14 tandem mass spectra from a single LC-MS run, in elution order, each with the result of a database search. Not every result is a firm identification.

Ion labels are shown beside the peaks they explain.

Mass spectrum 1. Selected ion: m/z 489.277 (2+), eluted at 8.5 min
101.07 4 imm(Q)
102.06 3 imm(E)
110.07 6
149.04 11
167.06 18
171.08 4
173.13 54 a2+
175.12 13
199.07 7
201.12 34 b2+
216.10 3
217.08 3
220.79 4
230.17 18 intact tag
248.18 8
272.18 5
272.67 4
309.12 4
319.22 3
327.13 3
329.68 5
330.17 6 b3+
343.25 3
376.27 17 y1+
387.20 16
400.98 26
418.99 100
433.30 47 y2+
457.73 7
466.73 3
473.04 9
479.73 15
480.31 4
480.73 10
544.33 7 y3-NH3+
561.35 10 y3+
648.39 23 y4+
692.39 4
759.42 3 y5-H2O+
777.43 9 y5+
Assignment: SLESQGK[TMT6plex]
Estimated confidence: 0.99

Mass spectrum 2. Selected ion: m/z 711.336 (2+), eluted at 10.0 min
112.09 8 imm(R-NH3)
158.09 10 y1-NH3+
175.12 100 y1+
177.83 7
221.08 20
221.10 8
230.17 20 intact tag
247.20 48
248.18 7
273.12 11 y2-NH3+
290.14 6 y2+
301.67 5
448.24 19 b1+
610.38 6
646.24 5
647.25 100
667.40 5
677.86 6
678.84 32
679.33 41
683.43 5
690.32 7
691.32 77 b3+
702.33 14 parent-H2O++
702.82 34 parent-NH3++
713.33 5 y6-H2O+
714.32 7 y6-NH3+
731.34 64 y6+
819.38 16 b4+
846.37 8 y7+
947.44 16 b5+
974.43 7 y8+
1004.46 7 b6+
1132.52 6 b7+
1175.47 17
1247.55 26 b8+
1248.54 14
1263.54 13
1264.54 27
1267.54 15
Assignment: [TMT6plex]-W[Dioxidation]QDQQGQDR
Estimated confidence: 0.90

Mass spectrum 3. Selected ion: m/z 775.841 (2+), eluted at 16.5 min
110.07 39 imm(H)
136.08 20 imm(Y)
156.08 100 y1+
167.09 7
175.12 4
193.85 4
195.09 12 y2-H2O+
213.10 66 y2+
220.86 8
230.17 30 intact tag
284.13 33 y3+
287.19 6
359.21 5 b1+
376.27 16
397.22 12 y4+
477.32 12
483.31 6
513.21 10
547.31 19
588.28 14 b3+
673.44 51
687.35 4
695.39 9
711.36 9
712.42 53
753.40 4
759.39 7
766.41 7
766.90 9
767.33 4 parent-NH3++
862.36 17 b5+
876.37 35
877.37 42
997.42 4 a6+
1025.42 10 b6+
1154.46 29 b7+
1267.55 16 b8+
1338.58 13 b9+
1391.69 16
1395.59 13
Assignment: [TMT6plex]-ENDC[Carbamidomethyl]NYELAGH
Estimated confidence: 0.99

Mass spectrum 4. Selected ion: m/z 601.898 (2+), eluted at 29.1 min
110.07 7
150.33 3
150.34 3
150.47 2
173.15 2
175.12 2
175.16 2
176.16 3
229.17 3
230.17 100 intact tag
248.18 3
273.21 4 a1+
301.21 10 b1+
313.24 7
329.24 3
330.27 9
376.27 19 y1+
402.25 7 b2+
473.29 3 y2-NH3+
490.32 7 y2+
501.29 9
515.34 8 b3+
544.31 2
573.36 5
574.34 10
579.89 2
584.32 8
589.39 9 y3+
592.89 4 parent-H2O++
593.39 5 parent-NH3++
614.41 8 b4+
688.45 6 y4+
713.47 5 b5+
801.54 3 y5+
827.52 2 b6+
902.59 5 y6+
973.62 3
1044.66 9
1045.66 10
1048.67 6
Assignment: [TMT6plex]-ATLVVNK[TMT6plex]
Estimated confidence: 0.99

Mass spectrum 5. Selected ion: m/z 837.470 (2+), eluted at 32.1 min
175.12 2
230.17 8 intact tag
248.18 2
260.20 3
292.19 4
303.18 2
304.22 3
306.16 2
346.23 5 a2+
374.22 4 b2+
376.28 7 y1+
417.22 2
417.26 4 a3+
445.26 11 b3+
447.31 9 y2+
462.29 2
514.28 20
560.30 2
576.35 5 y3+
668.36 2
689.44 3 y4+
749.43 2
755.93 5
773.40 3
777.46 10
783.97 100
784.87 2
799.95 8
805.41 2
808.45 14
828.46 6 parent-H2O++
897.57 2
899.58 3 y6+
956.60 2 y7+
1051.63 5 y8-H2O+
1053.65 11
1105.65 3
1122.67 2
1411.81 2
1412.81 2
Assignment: [TMT6plex]-GSAC[Carbamidomethyl]P[Oxidation]GPLLEAK[TMT6plex]
Estimated confidence: 0.75

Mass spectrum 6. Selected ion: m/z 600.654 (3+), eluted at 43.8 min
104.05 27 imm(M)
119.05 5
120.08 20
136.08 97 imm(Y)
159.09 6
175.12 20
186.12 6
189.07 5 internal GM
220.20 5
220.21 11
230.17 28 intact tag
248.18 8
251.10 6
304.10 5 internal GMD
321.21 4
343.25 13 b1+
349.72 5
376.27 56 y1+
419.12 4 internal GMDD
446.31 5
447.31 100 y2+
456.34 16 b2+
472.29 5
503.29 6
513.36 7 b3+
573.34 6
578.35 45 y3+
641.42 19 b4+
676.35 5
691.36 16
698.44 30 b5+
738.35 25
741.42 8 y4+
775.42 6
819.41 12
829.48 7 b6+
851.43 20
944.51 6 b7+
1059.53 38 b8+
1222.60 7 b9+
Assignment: [TMT6plex]-LLGQGMDDYMAK[TMT6plex]
Estimated confidence: 0.99

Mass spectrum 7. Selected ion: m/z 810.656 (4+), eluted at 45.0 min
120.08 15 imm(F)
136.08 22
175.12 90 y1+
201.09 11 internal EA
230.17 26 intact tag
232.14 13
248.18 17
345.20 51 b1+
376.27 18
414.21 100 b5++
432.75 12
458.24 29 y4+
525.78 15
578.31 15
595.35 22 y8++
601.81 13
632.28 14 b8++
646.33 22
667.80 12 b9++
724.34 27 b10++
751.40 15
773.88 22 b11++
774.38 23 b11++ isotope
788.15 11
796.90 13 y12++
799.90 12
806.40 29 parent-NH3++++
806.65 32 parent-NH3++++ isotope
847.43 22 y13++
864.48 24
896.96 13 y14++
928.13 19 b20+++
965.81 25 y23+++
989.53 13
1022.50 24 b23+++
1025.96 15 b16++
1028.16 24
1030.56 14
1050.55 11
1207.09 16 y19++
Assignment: [TMT6plex]-N[Deamidated]DRPNFC[Carbamidomethyl]EALVTC[Carbamidomethyl]GGELFNK[TMT6plex]PADR
Estimated confidence: 0.80
Lower-ranked matches: [TMT6plex]-NDRPN[Deamidated]FC[Carbamidomethyl]EALVTC[Carbamidomethyl]GGELFNK[TMT6plex]PADR, 0.10
Same sequence; the site is what is uncertain.

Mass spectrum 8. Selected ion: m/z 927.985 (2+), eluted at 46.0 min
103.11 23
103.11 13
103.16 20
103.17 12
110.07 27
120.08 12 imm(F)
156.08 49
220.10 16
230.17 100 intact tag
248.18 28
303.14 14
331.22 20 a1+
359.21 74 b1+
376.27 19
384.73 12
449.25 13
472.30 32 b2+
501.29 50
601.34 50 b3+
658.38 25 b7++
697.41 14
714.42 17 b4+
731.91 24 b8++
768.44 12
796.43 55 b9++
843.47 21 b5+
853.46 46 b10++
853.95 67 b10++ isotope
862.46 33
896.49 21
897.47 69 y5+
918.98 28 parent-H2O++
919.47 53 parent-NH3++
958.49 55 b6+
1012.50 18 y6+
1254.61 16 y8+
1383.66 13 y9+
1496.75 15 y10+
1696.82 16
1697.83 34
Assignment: [TMT6plex]-EIELEDK[TMT6plex]FENM
Estimated confidence: 0.99

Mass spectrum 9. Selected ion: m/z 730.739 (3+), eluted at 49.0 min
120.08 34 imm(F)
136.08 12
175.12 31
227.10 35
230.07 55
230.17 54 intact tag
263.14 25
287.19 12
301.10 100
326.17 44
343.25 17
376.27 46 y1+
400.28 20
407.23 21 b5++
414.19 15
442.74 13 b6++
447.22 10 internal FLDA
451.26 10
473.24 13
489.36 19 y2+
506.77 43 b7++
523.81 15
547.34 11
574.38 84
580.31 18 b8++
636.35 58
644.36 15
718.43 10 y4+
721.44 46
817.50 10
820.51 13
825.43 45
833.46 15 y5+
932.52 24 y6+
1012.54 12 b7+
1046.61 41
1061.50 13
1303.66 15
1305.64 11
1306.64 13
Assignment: [TMT6plex]-HFLDAAQFVVN[Deamidated]NDLK[TMT6plex]
Estimated confidence: 0.95

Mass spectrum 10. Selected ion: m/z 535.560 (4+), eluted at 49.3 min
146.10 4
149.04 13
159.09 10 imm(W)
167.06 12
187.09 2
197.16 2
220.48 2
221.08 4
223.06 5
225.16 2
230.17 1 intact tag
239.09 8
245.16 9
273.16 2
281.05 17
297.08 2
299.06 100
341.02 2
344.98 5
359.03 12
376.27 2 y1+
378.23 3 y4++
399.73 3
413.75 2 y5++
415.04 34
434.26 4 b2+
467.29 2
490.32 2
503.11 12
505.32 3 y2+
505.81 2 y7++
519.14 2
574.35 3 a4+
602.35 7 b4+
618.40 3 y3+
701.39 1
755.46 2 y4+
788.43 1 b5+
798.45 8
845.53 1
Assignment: [TMT6plex]-FGPAWNNLALAHLEK[TMT6plex]
Estimated confidence: 0.90

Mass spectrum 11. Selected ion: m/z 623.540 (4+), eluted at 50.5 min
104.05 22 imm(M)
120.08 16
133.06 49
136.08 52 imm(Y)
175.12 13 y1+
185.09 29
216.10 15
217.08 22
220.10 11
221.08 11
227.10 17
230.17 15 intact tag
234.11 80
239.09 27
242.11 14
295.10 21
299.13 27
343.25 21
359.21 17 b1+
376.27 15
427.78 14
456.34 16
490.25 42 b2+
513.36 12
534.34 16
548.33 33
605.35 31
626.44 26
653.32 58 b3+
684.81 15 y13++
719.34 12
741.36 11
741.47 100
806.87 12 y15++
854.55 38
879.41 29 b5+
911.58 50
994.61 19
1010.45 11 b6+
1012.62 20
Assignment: [TMT6plex]-EMYPEMIVDAEAEGATQALR with a calcium ion in place of two protons (+37.947 Da) (unlocalised)
Estimated confidence: 0.40

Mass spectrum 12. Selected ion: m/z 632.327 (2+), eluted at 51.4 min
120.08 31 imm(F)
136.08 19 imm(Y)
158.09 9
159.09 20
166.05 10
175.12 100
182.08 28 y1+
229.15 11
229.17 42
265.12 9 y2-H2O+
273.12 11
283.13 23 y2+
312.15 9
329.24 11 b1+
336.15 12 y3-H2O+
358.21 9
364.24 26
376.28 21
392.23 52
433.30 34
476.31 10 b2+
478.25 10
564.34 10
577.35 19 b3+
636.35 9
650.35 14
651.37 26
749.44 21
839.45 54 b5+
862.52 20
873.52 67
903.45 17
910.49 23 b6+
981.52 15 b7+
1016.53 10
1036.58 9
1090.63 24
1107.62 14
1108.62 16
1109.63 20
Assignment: [TMT6plex]-VFTFDAATY
Estimated confidence: 0.99

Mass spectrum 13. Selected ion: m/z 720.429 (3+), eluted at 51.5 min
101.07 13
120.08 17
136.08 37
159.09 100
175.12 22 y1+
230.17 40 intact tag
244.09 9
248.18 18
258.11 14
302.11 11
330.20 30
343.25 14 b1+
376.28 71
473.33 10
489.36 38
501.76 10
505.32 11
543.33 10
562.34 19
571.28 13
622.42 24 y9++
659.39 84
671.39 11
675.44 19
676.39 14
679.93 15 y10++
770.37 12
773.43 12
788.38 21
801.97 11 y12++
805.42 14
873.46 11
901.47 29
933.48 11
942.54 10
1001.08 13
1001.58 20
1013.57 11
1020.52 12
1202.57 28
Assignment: [TMT6plex]-LVDEDDK[TMT6plex]LVSVLSLR
Estimated confidence: 0.80

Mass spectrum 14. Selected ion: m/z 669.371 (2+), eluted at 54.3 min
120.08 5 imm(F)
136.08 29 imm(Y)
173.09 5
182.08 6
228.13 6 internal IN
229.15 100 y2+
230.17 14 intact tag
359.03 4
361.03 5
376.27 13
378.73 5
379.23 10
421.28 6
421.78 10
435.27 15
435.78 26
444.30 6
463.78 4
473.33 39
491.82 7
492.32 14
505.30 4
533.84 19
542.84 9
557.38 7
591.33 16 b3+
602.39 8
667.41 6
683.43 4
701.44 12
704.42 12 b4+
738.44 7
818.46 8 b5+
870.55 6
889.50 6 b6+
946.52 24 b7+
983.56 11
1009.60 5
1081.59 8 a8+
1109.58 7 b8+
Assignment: [TMT6plex]-DFVINAGYPL
Estimated confidence: 0.99

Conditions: The sample originates from Oceanidesulfovibrio marinus. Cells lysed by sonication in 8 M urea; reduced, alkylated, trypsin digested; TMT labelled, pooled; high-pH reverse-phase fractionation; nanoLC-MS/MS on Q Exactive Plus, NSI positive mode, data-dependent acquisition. Experimental condition: run type: fraction series; strain: CS1; material: cells. Protease: trypsin. Data were collected with HCD fragmentation on Q Exactive Plus.